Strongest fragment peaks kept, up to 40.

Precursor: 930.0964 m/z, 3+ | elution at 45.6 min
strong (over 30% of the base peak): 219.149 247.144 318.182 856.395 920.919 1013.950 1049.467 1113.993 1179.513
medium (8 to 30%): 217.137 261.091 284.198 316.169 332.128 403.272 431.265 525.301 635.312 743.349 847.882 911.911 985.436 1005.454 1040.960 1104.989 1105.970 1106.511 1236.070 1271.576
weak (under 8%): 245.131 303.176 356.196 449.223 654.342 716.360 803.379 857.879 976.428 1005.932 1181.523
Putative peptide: FVALMEAGEEPESEAAMAAAEEH[Carbamidomethyl]RR 0.65; or something else 0.35
Neutral mass: 2787.267 Da
Annotation: 217.137: internal-LM-CO | 219.149: a2 | 245.131: internal-LM | 247.144: b2 | 261.091: internal-ME | 284.198: internal-VAL | 316.169: internal-ALM | 318.182: b3 | 332.128: internal-MEA | 403.272: a4 | 431.265: b4 | 525.301: y3 | 635.312: y11^2 | 654.342: y4 | 743.349: y13^2 | 847.882: y15-NH3^2 | 856.395: y15^2 | 911.911: y16-H2O^2 | 920.919: y16^2 | 976.428: y17-H2O^2 | 985.436: y17^2 | 1013.950: y18^2 | 1040.960: y19-NH3^2 | 1049.467: y19^2 | 1104.989: y20-H2O^2 | 1113.993: y20^2 | 1179.513: y21^2 | 1271.576: y23^2

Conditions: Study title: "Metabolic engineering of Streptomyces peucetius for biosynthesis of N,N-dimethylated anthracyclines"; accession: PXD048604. This one is from Streptomyces peucetius subsp. caesius. Digestion enzyme: trypsin. Acquisition details: instrument Q Exactive HF, fragmentation HCD.